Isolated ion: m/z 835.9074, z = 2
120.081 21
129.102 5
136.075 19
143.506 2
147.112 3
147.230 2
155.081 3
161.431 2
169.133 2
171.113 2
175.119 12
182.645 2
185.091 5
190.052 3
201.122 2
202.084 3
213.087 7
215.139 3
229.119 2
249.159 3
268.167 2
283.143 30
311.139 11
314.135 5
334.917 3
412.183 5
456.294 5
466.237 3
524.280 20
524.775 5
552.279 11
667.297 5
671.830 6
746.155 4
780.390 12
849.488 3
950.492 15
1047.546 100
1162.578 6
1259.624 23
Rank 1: FYTPDPGLLDEFTR
Confidence: confident, 99%
Precursor error: +0.9 ppm; Share of listed intensity explained: 86%; Bonds covered: 9 of 13; Species: Mytilus edulis
Marked peaks:
mz,ion
1047.546,y9
283.143,a2
1259.624,y11
120.081,imm. F
524.280,y9(2+)
136.075,imm. Y
950.492,y8
175.119,y1
780.390,y6
552.279,y4
311.139,b2
213.087,internal-PD
1162.578,y10
671.830,y12-H2O(2+)
314.135,internal-TPD
667.297,y5
185.091,internal-PD-CO
412.183,b3
155.081,internal-PG
268.167,internal-PGL
201.122,internal-LD-CO
229.119,internal-LD
171.113,internal-GL

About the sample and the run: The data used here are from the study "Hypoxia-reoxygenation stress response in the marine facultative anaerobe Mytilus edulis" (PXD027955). The biological source of the sample is Mytilus edulis. Conditions of this sample: material: digestive gland mitochondria; extract: phosphoprotein enrichment; treatment: normoxic control. The digest was prepared with trypsin. What were the spectra measured on? Q Exactive.